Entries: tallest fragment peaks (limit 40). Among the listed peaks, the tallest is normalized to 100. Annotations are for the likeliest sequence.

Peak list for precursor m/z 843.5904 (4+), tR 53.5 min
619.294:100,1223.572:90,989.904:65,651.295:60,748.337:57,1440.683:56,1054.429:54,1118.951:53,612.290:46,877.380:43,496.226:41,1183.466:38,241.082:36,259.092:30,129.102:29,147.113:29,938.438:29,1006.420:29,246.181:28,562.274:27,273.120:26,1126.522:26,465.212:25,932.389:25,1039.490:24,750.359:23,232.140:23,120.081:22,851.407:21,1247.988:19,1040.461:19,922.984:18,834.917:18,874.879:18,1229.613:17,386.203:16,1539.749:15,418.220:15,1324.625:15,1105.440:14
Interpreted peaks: 232.140 -> y(2) +GR; 418.220 -> y(3) +W; 562.274 -> y(5) +GS; 619.294 -> y(6) +G; 748.337 -> y(7) +E; 877.380 -> y(8) +E; 1006.420 -> y(9) +E; 496.226 -> b(4); 874.879 -> b(15)++; 932.389 -> b(16)++ +D; 989.904 -> b(17)++ +D; 1054.429 -> b(18)++ +E; 1118.951 -> b(19)++ +E; 1183.466 -> b(20)++ +E; 1247.988 -> b(21)++ +E; 241.082 -> int(EE-H2O); 259.092 -> int(EE); 120.081 -> Imm-F
Best match: SHRDPFFGGMTRDEDDDEEEEEEGGSWGR 90%
Modified residues: none | Error: -0.5 ppm | Explained intensity: 52% | Protein: HCLS1-associated protein X-1 (HAX1, O00165) | Position in protein: 18-46 | Organism: Homo sapiens | Observed mass: 3370.332 Da | Order not shown by the fragments: S1-D4, P5-D15, G25-S26, G28-R29
Apparently also in the isolation window: ASNLEGESNSSETPSTSTVWGGTCK/3 at m/z 843.71, with 147.113 -> y(1); 273.120 -> b(3); 386.203 -> b(4); 465.212 -> y(5); 651.295 -> y(6); 750.359 -> y(7); 851.407 -> y(8); 938.438 -> y(9); 1039.490 -> y(10); 1126.522 -> y(11); 1223.572 -> y(12); 1324.625 -> y(13)

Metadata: The analysed material came from Homo sapiens. Recorded for this sample: strain: HEK-293T; material: nuclear extract; extract: mNeonGreen-Trap immunoprecipitation. The protease used was trypsin. The mass spectrometer used was Orbitrap Exploris 480, with HCD as the fragmentation method.